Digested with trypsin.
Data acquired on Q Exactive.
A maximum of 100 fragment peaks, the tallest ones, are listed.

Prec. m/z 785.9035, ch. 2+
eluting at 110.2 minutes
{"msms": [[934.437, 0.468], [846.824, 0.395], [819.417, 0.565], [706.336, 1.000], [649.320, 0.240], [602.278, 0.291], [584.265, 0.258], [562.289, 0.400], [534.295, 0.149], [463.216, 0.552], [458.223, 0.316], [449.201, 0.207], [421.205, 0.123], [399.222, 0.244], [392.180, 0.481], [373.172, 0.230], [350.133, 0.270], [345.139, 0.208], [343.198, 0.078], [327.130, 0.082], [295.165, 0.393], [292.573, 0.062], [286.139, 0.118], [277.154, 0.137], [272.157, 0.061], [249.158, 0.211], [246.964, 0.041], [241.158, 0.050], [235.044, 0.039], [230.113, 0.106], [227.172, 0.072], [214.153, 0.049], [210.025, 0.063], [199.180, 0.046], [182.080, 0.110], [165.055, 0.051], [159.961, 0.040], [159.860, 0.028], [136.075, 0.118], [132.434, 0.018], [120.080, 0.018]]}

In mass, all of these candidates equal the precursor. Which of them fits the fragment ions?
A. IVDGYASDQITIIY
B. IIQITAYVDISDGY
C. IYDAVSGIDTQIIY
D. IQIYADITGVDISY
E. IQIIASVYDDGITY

Answer: C (IYDAVSGIDTQIIY).

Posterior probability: 0.99
Annotation: y1 at 182.08, y2 at 295.17, b2 at 277.15, b3 at 392.18, b4 at 463.22, b5 at 562.29, b6 at 649.32, b7 at 706.34, b8 at 819.42, b9 at 934.44, a2 at 249.16, internal II-CO at 199.18, internal II at 227.17, internal TQ at 230.11, internal DAV at 286.14, internal DTQ-H2O at 327.13, internal TQI at 343.20, internal DTQ at 345.14, internal YDA at 350.13, internal DAVS at 373.17, internal YDAV at 449.20, internal IDTQ at 458.22, Y immonium at 136.08